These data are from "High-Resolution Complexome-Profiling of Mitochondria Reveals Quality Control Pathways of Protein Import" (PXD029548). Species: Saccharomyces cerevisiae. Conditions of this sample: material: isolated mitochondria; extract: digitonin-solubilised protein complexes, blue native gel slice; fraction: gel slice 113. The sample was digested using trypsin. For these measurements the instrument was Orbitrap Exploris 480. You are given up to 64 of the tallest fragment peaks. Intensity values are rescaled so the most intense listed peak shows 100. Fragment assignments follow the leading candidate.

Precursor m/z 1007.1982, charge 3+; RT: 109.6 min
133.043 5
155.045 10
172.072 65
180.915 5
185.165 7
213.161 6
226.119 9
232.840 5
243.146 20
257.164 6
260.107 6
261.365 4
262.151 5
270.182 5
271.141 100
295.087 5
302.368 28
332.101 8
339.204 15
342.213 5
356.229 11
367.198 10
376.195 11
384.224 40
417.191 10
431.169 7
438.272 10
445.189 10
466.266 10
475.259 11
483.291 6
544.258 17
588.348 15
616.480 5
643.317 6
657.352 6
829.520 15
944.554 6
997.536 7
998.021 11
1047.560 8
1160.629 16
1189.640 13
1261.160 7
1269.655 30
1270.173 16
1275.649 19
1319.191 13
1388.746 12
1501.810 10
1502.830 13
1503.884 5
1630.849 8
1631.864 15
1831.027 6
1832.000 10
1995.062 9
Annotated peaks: 133.043 [imm(C(cam))]; 155.045 [b_2-NH3]; 172.072 [b_2]; 185.165 [int VL-CO]; 213.161 [int VL]; 243.146 [a_3]; 260.107 [int VC[Carbamidomethyl]]; 262.151 [y_2]; 270.182 [int GLV]; 271.141 [b_3]; 332.101 [int C[Carbamidomethyl]GGG]; 342.213 [y_6-H2O^2]; 356.229 [a_4]; 367.198 [b_4-NH3]; 376.195 [y_3]; 384.224 [b_4]; 466.266 [b_5-NH3]; 475.259 [y_4]; 483.291 [b_5]; 588.348 [y_5]; 643.317 [b_6]; 829.520 [y_7]; 944.554 [y_8]; 997.536 [y_17^2]; 1160.629 [y_10]; 1275.649 [y_11]; 1388.746 [y_12]; 1501.810 [y_13]; 1630.849 [y_14]; 1631.864 [b_16]
First choice: GNVLVC[Carbamidomethyl]GGGLVYSIELIDESDKILVNSR
Match probability: 0.99
Modifications: carbamidomethylation on C6; Molecular formula: C131H219N35O44S; Theoretical neutral mass: 3018.5696 Da; Precursor mass error: +1.1 ppm; Backbone bonds with an ion: 17 of 27; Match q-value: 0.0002; Source protein: Altered inheritance of mitochondria protein 24, mitochondrial (AIM24, P47127); Residues: 200-227; Observed mass: 3018.573 Da